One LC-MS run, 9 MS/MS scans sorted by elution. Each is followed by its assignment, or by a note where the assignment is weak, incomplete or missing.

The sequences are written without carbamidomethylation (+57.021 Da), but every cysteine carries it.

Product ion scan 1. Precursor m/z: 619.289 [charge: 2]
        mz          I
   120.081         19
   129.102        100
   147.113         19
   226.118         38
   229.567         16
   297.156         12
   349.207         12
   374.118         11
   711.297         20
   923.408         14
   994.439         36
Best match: DKASDAWDTTK - 90%
Labelled peaks:
147.113	y_1
349.207	y_3
923.408	y_8
994.439	y_9
129.102	y_1-H2O
226.118	b_2-H2O
297.156	b_3-H2O

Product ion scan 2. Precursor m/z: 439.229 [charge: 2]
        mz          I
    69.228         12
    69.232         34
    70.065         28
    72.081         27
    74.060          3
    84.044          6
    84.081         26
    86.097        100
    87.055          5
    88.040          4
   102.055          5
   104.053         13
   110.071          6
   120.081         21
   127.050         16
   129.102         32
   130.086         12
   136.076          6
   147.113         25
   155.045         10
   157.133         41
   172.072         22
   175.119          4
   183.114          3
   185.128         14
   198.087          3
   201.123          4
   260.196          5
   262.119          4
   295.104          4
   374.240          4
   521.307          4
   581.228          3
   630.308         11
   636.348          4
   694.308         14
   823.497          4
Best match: GNANFNLK - 90%
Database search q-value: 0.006
Labelled peaks:
147.113	y_1
260.196	y_2
374.240	y_3
521.307	y_4
172.072	b_2
129.102	y_1-H2O
130.086	y_1-NH3
155.045	b_2-NH3
84.081	imm(K-NH3)
86.097	imm(L/I)
87.055	imm(N)
120.081	imm(F)

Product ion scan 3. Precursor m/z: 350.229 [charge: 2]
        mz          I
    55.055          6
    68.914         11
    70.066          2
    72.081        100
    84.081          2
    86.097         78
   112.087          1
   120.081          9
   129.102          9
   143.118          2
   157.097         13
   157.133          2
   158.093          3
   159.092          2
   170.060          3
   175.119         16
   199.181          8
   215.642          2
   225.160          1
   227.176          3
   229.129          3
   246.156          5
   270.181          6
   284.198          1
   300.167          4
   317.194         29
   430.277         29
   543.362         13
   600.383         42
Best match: VGLIAAR - 90%
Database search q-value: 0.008
Labelled peaks:
175.119	y_1
246.156	y_2
317.194	y_3
430.277	y_4
215.642	y_4^2+
543.362	y_5
600.383	y_6
157.097	b_2
270.181	b_3
158.093	y_1-NH3
229.129	y_2-NH3
300.167	y_3-NH3
129.102	a_2
199.181	int LI-CO
227.176	int LI
284.198	int GLI
72.081	imm(V)
86.097	imm(L/I)
112.087	imm(R-NH3)

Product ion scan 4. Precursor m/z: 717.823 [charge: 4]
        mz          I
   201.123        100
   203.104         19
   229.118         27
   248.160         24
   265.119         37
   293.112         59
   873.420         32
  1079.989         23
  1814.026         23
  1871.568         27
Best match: EVYETAEGDEPEHHYTETTTTTVTK - 60%
Labelled peaks:
248.160	y_2
873.420	y_15^2+
229.118	b_2
1079.989	y_19-NH3^2+
201.123	a_2
203.104	int TT
265.119	int YT
293.112	int YE

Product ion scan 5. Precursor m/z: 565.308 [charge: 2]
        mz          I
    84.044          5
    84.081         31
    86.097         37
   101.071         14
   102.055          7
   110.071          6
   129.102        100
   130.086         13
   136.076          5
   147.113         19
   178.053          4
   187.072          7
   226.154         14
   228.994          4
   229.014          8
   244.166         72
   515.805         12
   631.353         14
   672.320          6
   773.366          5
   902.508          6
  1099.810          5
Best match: unidentified

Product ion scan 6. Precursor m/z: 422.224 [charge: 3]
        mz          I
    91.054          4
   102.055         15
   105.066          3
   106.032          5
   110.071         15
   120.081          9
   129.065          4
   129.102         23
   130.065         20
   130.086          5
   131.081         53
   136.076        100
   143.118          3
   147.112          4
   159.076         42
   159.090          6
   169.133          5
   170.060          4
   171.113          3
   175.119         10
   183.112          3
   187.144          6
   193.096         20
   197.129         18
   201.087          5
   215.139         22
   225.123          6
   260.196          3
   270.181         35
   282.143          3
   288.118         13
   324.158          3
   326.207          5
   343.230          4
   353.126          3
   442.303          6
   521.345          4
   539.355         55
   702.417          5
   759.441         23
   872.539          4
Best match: no confident match

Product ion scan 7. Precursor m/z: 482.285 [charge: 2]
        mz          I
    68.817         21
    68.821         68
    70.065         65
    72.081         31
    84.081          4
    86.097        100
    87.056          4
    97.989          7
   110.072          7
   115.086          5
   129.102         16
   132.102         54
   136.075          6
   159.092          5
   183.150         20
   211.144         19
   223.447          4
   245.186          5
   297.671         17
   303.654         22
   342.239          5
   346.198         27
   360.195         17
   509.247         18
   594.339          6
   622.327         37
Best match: no confident match

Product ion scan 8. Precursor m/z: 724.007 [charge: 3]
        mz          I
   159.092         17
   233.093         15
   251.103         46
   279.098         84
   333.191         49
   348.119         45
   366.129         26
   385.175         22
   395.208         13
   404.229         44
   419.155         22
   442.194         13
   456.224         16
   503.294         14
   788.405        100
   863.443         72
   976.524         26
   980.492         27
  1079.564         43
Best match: unknown

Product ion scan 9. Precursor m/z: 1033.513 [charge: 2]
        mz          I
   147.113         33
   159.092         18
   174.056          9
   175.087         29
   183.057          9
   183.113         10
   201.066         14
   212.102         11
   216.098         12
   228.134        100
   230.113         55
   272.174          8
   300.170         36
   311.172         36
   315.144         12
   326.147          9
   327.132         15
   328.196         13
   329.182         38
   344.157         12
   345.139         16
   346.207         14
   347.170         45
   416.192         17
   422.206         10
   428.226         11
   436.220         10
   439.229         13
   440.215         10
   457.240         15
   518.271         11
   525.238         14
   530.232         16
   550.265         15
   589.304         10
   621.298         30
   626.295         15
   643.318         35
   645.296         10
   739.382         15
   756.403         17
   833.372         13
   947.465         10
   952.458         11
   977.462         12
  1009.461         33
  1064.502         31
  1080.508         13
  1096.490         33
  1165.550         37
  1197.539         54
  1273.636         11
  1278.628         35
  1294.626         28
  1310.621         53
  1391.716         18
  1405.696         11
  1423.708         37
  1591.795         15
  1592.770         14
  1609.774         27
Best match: unknown

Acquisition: Biological source: Caenorhabditis elegans. Digest: trypsin. Fragment spectra were generated by HCD and measured on Q Exactive HF.